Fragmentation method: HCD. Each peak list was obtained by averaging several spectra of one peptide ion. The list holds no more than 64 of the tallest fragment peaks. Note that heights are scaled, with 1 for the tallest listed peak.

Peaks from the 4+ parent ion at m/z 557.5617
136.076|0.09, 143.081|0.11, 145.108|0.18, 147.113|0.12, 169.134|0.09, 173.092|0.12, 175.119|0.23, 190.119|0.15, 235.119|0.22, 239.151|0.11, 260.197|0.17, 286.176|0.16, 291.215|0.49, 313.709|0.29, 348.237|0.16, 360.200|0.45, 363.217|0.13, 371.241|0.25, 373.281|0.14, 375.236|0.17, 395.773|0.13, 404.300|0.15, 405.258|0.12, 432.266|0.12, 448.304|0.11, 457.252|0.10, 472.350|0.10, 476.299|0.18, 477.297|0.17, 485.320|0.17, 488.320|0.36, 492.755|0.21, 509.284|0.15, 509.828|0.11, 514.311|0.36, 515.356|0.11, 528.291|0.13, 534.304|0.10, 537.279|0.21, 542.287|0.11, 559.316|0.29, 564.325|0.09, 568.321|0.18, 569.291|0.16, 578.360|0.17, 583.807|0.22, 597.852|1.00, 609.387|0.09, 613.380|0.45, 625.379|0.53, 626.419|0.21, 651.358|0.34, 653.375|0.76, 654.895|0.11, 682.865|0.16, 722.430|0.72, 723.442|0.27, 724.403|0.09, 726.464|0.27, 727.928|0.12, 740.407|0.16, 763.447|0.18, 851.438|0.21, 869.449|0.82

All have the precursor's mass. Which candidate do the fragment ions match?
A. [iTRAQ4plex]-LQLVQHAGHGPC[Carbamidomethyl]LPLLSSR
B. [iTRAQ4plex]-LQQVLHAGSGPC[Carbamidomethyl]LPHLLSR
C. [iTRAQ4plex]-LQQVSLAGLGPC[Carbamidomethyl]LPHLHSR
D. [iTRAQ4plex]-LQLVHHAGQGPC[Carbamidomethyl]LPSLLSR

B, i.e. [iTRAQ4plex]-LQQVLHAGSGPC[Carbamidomethyl]LPHLLSR.

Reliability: 99%
Identified fragments: 722.430 -> y6 | 625.379 -> y5 | 613.380 -> b4 | 488.320 -> y4 | 514.311 -> b3 | 559.316 -> b10-H2O^2 | 723.442 -> y6+i | 726.464 -> b5 | 175.119 -> y1 | 145.108 -> tag ion | 568.321 -> b10^2 | 375.236 -> y3 | 682.865 -> y13^2 | 432.266 -> b6^2